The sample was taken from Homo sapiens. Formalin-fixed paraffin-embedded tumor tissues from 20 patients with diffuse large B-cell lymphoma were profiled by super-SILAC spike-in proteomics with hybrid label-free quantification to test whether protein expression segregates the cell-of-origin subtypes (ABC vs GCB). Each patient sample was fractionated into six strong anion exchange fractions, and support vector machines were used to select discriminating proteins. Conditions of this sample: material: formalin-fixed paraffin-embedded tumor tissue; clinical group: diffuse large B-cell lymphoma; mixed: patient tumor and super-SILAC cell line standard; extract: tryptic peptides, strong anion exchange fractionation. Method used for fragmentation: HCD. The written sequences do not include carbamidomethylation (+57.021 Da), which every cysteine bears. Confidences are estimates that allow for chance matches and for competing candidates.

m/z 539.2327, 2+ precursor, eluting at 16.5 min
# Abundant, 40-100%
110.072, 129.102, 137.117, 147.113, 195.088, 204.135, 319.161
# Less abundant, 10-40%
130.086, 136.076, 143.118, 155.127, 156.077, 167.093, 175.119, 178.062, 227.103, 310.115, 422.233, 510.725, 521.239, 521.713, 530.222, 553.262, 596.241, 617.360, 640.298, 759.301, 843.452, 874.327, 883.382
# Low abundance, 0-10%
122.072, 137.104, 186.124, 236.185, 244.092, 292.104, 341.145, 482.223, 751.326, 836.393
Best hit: GHDQSAYDGK
P(correct): 99%
Alternatives: none found
Mods: none
Molecular formula: C44H64N14O18
Monoisotopic mass: 1076.4523 Da
Error: -1.3 ppm
Explained intensity: 68%
Neutral mass: 1076.451 Da
Identified fragments: [(110.072, "H immonium"), (129.102, "y(1)-H2O"), (130.086, "y(1)-NH3"), (136.076, "Y immonium"), (147.113, "y(1)"), (167.093, "a(2)"), (186.124, "y(2)-H2O"), (195.088, "b(2)"), (204.135, "y(2)"), (244.092, "int DQ"), (292.104, "b(3)-H2O"), (310.115, "b(3)"), (319.161, "y(3)"), (482.223, "y(4)"), (510.725, "y(9) 2+"), (530.222, "p-H2O 2+"), (553.262, "y(5)"), (596.241, "b(6)"), (640.298, "y(6)"), (751.326, "y(7)-NH3"), (759.301, "b(7)"), (874.327, "b(8)"), (883.382, "y(8)")]